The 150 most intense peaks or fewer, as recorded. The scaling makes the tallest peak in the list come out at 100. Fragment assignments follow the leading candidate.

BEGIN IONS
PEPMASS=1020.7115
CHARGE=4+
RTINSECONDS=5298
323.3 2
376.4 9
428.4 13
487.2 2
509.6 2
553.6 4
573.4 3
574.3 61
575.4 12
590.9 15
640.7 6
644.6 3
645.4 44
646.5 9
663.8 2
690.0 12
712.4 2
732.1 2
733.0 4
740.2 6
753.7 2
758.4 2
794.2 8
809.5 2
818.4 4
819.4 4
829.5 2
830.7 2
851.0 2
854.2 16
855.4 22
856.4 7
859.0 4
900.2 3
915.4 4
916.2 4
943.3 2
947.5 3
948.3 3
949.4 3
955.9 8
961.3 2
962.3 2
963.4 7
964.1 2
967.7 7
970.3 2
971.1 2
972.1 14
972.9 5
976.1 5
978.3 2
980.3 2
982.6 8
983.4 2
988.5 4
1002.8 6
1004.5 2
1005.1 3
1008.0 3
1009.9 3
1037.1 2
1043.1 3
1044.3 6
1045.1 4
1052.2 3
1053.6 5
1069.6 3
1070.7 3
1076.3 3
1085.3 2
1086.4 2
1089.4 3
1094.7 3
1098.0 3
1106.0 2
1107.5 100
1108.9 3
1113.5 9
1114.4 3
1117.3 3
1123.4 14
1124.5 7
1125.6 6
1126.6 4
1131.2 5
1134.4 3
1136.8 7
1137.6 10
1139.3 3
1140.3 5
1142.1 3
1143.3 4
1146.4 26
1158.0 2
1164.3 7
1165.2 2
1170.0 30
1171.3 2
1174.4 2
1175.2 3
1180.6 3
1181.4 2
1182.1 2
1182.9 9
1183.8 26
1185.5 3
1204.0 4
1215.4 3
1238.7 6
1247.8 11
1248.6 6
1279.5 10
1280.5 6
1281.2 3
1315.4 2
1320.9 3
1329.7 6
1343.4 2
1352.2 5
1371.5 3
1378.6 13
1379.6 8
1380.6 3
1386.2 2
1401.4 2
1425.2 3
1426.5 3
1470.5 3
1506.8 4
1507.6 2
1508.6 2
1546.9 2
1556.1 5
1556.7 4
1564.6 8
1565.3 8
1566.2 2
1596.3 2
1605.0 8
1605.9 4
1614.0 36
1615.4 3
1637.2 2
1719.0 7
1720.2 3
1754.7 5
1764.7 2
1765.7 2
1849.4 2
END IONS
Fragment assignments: 376.4 = y1 +K[TMT6plex] | 574.3 = y3 +PT | 645.4 = y4 +A | 758.4 = y5 +I | 855.4 = y6 +P | 428.4 = y6++ | 794.2 = y12++ | 972.1 = y15++ +NLE | 1614.0 = y27++ | 740.2 = b4 | 854.2 = b5 +N | 1123.4 = b8 +PTA | 1180.6 = b9 +G | 590.9 = b9++ | 1279.5 = b10 +V | 1378.6 = b11 +V | 690.0 = b11++ | 1506.8 = b12 +Q | 1764.7 = b14 +EE | 1182.9 = b19++ | 1247.8 = b20++ +E | 575.4 = y3 13C | 646.5 = y4 13C | 856.4 = y6 13C | 1181.4 = b9 13C | 1280.5 = b10 13C | 1379.6 = b11 13C | 1507.6 = b12 13C | 1765.7 = b14 13C
Putative IDs: {"[TMT6plex]-YM[Oxidation]AENPTAGVVQEEEEDNLEYDS[Phospho]DGNPIAPTK[TMT6plex]": "strong, 85%", "[TMT6plex]-YM[Oxidation]AENPTAGVVQEEEEDNLEY[Phospho]DSDGNPIAPTK[TMT6plex]": "very weak, 15%"}
The fragments leave the site open.
Mods: a TMT 6/10/11-plex tag on the N-terminus, oxidation on M2, phosphorylation on S23 and a TMT 6/10/11-plex tag on K32
Formula: C165[13C]8H266N39[15N]2O68PS
Monoisotopic mass: 4078.8284 Da
Intensity explained: 38%
From protein: ATP-dependent RNA helicase DDX42 (DDX42, Q86XP3)
Location: 163-194
Species: Homo sapiens
Measured neutral mass: 4078.817 Da

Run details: The biological source of the sample is Homo sapiens. The sample: strain: HEK293T; material: cells; extract: phosphopeptide enrichment (Fe-NTA); fraction: 3. Proteins were cut into peptides with trypsin. The measurements used Orbitrap Fusion Lumos as the mass spectrometer and CID for fragmentation. Fragment masses are of low resolution, good to about 0.5 m/z.